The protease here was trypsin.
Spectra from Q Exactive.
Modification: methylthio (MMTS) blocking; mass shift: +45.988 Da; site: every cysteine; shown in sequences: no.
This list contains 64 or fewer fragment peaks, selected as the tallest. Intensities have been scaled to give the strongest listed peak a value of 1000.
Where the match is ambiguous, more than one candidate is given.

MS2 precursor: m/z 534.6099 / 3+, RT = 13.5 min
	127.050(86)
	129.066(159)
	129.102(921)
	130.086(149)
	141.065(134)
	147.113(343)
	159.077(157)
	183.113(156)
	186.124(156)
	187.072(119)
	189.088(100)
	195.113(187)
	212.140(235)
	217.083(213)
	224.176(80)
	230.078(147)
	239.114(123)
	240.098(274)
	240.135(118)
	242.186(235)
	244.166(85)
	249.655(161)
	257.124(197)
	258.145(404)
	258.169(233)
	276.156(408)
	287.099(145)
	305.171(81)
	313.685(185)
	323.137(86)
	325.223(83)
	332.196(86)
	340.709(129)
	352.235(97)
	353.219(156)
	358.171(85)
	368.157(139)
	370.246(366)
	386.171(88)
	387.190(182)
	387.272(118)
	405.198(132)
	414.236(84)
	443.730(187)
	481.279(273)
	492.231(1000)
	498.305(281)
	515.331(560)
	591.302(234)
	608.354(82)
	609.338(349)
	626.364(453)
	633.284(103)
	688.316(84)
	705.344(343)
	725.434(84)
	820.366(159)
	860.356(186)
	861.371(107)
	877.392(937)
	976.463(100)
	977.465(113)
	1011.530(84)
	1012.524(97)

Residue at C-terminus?
Lysine, K.

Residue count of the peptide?
It contains 14 residues.

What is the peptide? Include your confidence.
KLQQQVGDNVSEEK - 99%

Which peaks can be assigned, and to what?
492.231 y(4), 877.392 y(8), 129.102 y(1)-H2O, 626.364 b(5), 276.156 y(2), 258.145 y(2)-H2O, 370.246 b(3), 609.338 b(5)-NH3, 147.113 y(1), 705.344 y(6), 498.305 b(4), 481.279 b(4)-NH3, 242.186 b(2), 591.302 y(5), 217.083 int. SE, 257.124 int. QQ, 860.356 y(8)-NH3, 313.685 b(5) 2+, 387.190 y(3)-H2O, 249.655 b(4) 2+, 820.366 y(7), 353.219 b(3)-NH3, 130.086 y(1)-NH3, 230.078 int. DN, 287.099 int. GDN, 405.198 y(3), 977.465 y(9) isotope, 976.463 y(9), 189.088 int. SE-CO, 352.235 b(3)-H2O, 1012.524 b(9) isotope, 386.171 int. VGDN, 688.316 y(6)-NH3, 725.434 b(6), 1011.530 b(9), 608.354 b(5)-H2O, 305.171 b(5)-NH3 2+, 224.176 b(2)-H2O

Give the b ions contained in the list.
b2, b3, b4, b5, b6 and b9.

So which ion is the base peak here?
It is y(4) at m/z 492.231: the last 4 residues (SEEK), charge 1+.

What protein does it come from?
Citrate synthase (LOC103505689, A0A1S3CUV0), residues 314 to 327; number of other genes with the same peptide: 1.